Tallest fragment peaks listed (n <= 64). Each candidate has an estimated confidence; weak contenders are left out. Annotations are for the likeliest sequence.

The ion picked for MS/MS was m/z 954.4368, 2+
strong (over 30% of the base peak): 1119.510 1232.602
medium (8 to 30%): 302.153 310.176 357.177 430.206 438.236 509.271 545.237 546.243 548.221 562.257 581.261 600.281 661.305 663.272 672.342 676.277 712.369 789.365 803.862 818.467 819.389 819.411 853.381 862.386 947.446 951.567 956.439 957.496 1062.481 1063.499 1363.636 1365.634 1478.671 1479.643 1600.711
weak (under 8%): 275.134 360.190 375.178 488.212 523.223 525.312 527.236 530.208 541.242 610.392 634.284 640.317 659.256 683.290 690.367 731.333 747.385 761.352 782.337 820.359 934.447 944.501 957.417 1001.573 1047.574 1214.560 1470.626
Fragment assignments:
* 302.153 = b3
* 310.176 = y2
* 357.177 = int(IQD)
* 430.206 = b4
* 438.236 = y4
* 509.271 = y5
* 527.236 = b5-H2O
* 545.237 = b5
* 659.256 = b6-NH3
* 672.342 = y6
* 676.277 = b6
* 731.333 = y13-NH3++
* 789.365 = b7
* 803.862 = y14++
* 819.411 = y7
* 1062.481 = y9
* 1119.510 = y10
* 1232.602 = y11
* 1363.636 = y12
* 1470.626 = b13
* 1478.671 = y13
Top hit: GMIQDMLGNEFYAGAYK (0.99)
Chemical formula: C85H126N20O26S2
Precursor error: -0.2 ppm
Explained intensity: 51%
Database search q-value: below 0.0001
Neutral mass: 1906.859 Da

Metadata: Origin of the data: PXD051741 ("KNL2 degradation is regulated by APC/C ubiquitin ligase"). The sample originates from Arabidopsis thaliana. Sample details: extract: IgG bead affinity purification, in-gel tryptic digest. Enzymatic digestion was performed using trypsin. These spectra were measured on maXis.